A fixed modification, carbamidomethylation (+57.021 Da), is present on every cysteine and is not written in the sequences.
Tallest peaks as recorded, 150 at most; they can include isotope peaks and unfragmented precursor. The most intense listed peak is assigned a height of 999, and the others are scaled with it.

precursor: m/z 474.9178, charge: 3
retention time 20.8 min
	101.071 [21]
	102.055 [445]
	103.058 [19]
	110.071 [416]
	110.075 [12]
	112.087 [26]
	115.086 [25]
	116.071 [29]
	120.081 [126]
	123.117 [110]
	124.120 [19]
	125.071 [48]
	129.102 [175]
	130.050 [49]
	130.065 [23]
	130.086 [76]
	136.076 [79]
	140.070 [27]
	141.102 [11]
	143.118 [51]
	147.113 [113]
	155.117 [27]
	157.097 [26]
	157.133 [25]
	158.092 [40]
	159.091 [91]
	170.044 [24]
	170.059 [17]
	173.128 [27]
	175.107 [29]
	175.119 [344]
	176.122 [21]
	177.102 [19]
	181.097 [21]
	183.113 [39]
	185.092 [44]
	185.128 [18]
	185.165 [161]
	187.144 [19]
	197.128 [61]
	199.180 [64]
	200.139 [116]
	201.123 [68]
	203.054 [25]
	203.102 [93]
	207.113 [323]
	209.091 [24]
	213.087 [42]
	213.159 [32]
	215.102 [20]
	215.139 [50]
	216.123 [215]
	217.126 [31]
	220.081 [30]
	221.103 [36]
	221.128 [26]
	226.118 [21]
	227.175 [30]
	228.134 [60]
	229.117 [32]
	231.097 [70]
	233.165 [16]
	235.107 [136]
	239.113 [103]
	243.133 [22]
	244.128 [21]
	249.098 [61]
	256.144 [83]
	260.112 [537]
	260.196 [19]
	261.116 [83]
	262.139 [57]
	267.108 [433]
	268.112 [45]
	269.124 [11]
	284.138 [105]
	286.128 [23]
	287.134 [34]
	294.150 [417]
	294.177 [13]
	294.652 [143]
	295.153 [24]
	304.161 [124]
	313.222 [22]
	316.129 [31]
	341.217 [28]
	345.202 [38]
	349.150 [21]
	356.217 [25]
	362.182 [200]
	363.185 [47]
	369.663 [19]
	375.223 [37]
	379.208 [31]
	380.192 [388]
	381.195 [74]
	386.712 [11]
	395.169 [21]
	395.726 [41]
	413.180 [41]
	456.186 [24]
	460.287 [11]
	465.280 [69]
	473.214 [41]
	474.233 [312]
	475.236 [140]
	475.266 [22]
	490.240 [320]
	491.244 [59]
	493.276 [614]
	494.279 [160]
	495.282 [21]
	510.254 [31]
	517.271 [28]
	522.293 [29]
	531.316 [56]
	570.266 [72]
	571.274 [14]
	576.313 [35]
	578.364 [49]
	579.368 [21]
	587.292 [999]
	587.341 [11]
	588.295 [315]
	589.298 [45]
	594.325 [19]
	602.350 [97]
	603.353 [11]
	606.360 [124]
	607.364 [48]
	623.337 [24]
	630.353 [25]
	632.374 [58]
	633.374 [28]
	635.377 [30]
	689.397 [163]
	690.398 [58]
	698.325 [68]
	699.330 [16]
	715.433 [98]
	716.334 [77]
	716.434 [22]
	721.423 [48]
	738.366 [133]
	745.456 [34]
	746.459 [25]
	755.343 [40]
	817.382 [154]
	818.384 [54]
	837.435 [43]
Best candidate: HEILITEPWER (prob. 0.99)
Modifications: none | Elemental formula: C65H99N17O19 | Theoretical neutral mass: 1421.7303 Da | Error: +0.9 ppm | Bonds covered: 9 of 10 | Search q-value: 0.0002 | Source protein: Proline dehydrogenase, beta subunit (COPRO5265_1206, B5Y9R7) | Residues: 227-237 | Species: Coprothermobacter proteolyticus
Labelled peaks: imm E at 102.055, imm E iso1 at 103.058, imm H at 110.071, imm R-NH3 at 112.087, y1-NH3 at 158.092, imm W at 159.091, y1 at 175.119, y1 iso1 at 176.122, IT-CO internal at 187.144, IT-H2O internal at 197.128, IL-CO internal at 199.180, TE-CO internal at 203.102, TE-H2O internal at 213.087, IT internal at 215.139, IL internal at 227.175, TE internal at 231.097, a2 at 239.113, EI internal at 243.133, b2-H2O at 249.098, PW-CO internal at 256.144, b2 at 267.108, b2 iso1 at 268.112, PW internal at 284.138, y2-NH3 at 287.134, y4++ at 294.150, y4++ iso1 at 294.652, y4++ iso2 at 295.153, y2 at 304.161, WE internal at 316.129, b6-H2O++ at 345.202, EIL internal at 356.217, b3-H2O at 362.182, b3-H2O iso1 at 363.185, b3 at 380.192, b3 iso1 at 381.195, EPW-H2O internal at 395.169, EPW internal at 413.180, a4 at 465.280, y3-NH3 at 473.214, y3 at 490.240, y3 iso1 at 491.244, b4 at 493.276, b4 iso1 at 494.279, b4 iso2 at 495.282, y4-NH3 at 570.266, y4-NH3 iso1 at 571.274, a5 at 578.364, a5 iso1 at 579.368, y4 at 587.292, y4 iso1 at 588.295, y4 iso2 at 589.298, b5 at 606.360, b5 iso1 at 607.364, b6-H2O at 689.397, b6-H2O iso1 at 690.398, y5-H2O at 698.325, y5-H2O iso1 at 699.330, y5 at 716.334, y6 at 817.382, y6 iso1 at 818.384

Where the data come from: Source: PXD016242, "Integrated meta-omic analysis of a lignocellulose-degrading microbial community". Recorded for this sample: organism: SEM1b microbial consortium (Ruminiclostridium thermocellum, Coprothermobacter proteolyticus, Methanothermobacter thermautotrophicus and others); material: cells from culture; medium: spruce cellulose medium; time: 18 h. Enzyme: trypsin. Mass spectrometer Q Exactive, fragmentation HCD.